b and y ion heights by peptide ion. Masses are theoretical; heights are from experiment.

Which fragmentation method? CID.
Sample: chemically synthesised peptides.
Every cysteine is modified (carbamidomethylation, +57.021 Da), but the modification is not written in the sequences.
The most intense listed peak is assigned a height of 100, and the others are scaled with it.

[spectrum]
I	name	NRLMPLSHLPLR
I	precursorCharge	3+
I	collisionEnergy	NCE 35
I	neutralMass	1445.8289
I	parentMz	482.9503
# Ion m/z	abundance [%]	label
136.079	1	b2^2
175.119	15	y1
193.132	1	y3^2
258.142	2	b4^2
271.151	4	b2
288.203	5	y2
306.668	10	b5^2
318.203	47	y5^2
361.719	16	y6^2
363.210	24	b6^2
384.235	11	b3
385.256	100	y3
406.726	10	b7^2
418.261	5	y7^2
466.787	46	y8^2
475.255	45	b8^2
498.340	63	y4
515.276	41	b4
531.797	25	b9^2
532.308	22	y9^2
580.324	5	b10^2
588.850	10	y10^2
612.329	3	b5
635.399	30	y5
636.866	15	b11^2
666.900	16	y11^2
722.431	22	y6
725.413	23	b6
812.445	39	b7
835.515	8	y7
932.568	1	y8
949.504	1	b8
1062.588	1	b9
1063.608	1	y9

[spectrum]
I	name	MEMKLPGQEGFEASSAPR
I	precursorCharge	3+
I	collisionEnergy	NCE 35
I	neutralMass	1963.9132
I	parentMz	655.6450
# Ion m/z	abundance [%]	label
259.140	1	y5^2
261.090	16	b2
272.172	20	y2
317.159	1	b5^2
343.209	29	y3
359.180	3	y7^2
365.685	3	b6^2
392.131	8	b3
394.196	2	b7^2
430.241	42	y4
432.714	6	y8^2
458.225	4	b8^2
461.225	5	y9^2
517.273	73	y5
520.226	15	b4
522.746	13	b9^2
525.746	14	y10^2
551.257	22	b10^2
588.310	84	y6
618.286	16	y12^2
624.791	38	b11^2
633.310	49	b5
666.813	64	y13^2
689.312	73	b12^2
717.353	43	y7
723.355	18	y14^2
724.831	84	b13^2
730.363	9	b6
768.347	39	b14^2
787.384	21	b7
787.402	21	y15^2
811.863	36	b15^2
847.382	53	b16^2
852.922	100	y16^2
864.421	15	y8
895.908	7	b17^2
915.443	12	b8
917.444	33	y17^2
921.442	20	y9
1044.485	9	b9
1050.485	9	y10
1101.507	6	b10
1178.544	1	y11
1235.565	1	y12
1248.575	3	b11
1332.618	1	y13
1377.618	1	b12
1448.655	1	b13

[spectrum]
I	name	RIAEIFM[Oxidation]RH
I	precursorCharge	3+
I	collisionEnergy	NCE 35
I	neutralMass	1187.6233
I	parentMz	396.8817
# Ion m/z	abundance [%]	label
156.077	18	y1
171.118	1	b3^2
230.110	3	y3^2
235.640	2	b4^2
270.192	2	b2
292.182	2	b5^2
303.644	28	y4^2
312.178	9	y2
341.230	10	b3
360.187	52	y5^2
365.716	2	b6^2
424.708	1	y6^2
439.234	1	b7^2
459.213	36	y3
460.226	9	y7^2
470.272	100	b4
517.284	40	b8^2
583.356	61	b5
606.282	34	y4
719.366	2	y5
730.425	5	b6
848.408	1	y6
877.460	1	b7
919.445	1	y7
1033.561	1	b8

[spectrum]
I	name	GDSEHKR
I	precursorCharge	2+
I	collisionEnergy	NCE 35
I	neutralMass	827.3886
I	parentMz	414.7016
# Ion m/z	abundance [%]	label
173.056	2	b2
175.119	13	y1
260.088	3	b3
285.161	2	y4^2
303.214	8	y2
328.677	100	y5^2
386.191	95	y6^2
389.130	2	b4
440.273	19	y3
526.189	6	b5
569.315	4	y4
654.284	12	b6
656.347	5	y5
771.374	1	y6

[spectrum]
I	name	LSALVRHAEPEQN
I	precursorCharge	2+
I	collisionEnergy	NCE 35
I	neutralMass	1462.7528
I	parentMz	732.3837
# Ion m/z	abundance [%]	label
261.119	3	y2
272.160	1	b3
385.245	1	b4
389.240	1	b7^2
390.162	1	y3
412.680	1	y7^2
424.759	1	b8^2
484.313	1	b5
487.215	40	y4
489.280	2	b9^2
490.731	1	y8^2
537.806	2	b10^2
540.265	1	y9^2
602.328	5	b11^2
616.257	5	y5
632.326	3	y11^2
640.414	9	b6
666.357	24	b12^2
675.842	3	y12^2
687.294	2	y6
777.473	8	b7
824.353	6	y7
848.510	21	b8
977.553	100	b9
980.454	10	y8
1074.605	1	b10
1079.523	4	y9
1192.607	1	y10
1203.648	6	b11
1263.644	1	y11
1331.707	1	b12
1350.676	1	y12

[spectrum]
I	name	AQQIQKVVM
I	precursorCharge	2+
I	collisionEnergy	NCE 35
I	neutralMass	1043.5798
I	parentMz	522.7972
# Ion m/z	abundance [%]	label
150.058	2	y1
200.103	2	b2
249.127	17	y2
328.162	2	b3
348.195	1	y3
349.203	4	b6^2
359.220	1	y6^2
398.737	39	b7^2
423.249	1	y7^2
441.246	3	b4
448.272	100	b8^2
476.290	2	y4
487.279	1	y8^2
569.304	4	b5
604.349	3	y5
697.399	3	b6
717.433	2	y6
796.468	42	b7
845.491	4	y7
895.536	22	b8

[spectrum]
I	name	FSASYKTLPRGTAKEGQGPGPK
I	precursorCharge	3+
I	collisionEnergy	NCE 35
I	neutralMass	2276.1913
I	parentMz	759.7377
# Ion m/z	abundance [%]	label
228.134	1	y5^2
235.108	1	b2
244.166	2	y2
292.164	1	y6^2
301.187	1	y3
306.145	1	b3
320.674	1	y7^2
385.196	1	y8^2
393.177	1	b4
393.195	1	b7^2
398.240	6	y4
449.243	3	y9^2
455.261	4	y5
484.762	1	y10^2
498.263	1	b9^2
556.240	2	b5
563.796	1	y12^2
576.314	3	b10^2
583.320	1	y6
604.825	1	b11^2
640.341	11	y7
641.847	4	y13^2
655.349	2	b12^2
684.335	4	b6
690.373	23	y14^2
690.867	14	b13^2
746.915	11	y15^2
769.384	5	y8
785.383	3	b7
797.439	100	y16^2
819.436	4	b15^2
847.947	1	b16^2
861.487	74	y17^2
897.479	3	y9
898.467	5	b8
911.976	6	b17^2
940.487	7	b18^2
943.018	46	y18^2
968.516	6	y10
986.534	41	y19^2
989.013	1	b19^2
995.520	1	b9
1017.524	7	b20^2
1022.053	37	y20^2
1065.569	11	y21^2
1066.050	11	b21^2
1069.564	1	y11
1126.585	4	y12
1151.621	1	b10
1208.642	1	b11
1309.690	1	b12
1379.739	1	y14
1380.727	1	b13
1492.823	1	y15
1593.871	1	y16

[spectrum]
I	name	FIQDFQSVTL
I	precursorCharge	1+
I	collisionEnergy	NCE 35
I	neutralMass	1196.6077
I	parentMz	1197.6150
# Ion m/z	abundance [%]	label
332.218	1	y3
389.218	2	b3
419.250	1	y4
504.245	7	b4
547.309	3	y5
651.314	11	b5
694.377	2	y6
779.372	22	b6
809.404	2	y7
866.404	15	b7
937.463	10	y8
965.473	100	b8
1050.547	1	y9
1066.520	40	b9

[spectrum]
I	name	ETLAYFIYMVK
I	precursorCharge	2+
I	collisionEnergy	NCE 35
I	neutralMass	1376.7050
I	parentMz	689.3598
# Ion m/z	abundance [%]	label
231.098	1	b2
246.181	2	y2
327.188	2	y5^2
344.182	3	b3
377.222	12	y3
415.219	6	b4
482.254	1	y7^2
540.285	39	y4
574.315	10	y9^2
578.282	7	b5
653.369	39	y5
725.350	3	b6
800.438	100	y6
838.435	11	b7
963.501	76	y7
1001.498	6	b8
1034.538	23	y8
1132.538	4	b9
1147.622	11	y9
1231.607	10	b10
1248.670	2	y10

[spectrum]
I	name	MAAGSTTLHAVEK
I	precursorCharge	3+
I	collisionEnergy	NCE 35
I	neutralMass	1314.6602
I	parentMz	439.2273
# Ion m/z	abundance [%]	label
147.113	2	y1
188.116	1	y3^2
203.085	10	b2
274.122	4	b3
276.155	3	y2
292.164	1	y5^2
331.143	2	b4
375.224	3	y3
399.229	4	y7^2
418.175	6	b5
446.261	1	y4
449.753	1	y8^2
471.229	2	b10^2
493.269	5	y9^2
519.223	2	b6
521.780	19	y10^2
557.299	100	y11^2
583.320	4	y5
585.285	10	b12^2
592.817	62	y12^2
620.271	1	b7
696.404	1	y6
733.355	1	b8
797.452	1	y7
870.414	1	b9
898.499	1	y8
941.451	1	b10
985.531	1	y9
1040.519	1	b11
1042.553	1	y10

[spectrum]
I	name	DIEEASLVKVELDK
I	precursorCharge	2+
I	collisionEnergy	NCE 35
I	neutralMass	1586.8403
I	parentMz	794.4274
# Ion m/z	abundance [%]	label
229.118	2	b2
262.140	14	y2
358.161	11	b3
375.224	20	y3
472.295	1	y8^2
487.203	19	b4
493.264	3	b9^2
504.266	29	y4
515.811	4	y9^2
551.329	19	y10^2
558.241	14	b5
603.335	46	y5
607.319	12	b11^2
615.851	45	y11^2
645.273	16	b6
680.372	100	y12^2
721.375	10	b13^2
731.430	87	y6
736.914	73	y13^2
758.357	23	b7
830.498	81	y7
857.425	28	b8
943.582	48	y8
985.520	5	b9
1030.614	97	y9
1084.589	38	b10
1101.651	74	y10
1213.631	38	b11
1230.694	31	y11
1326.715	15	b12
1359.737	20	y12
1441.742	35	b13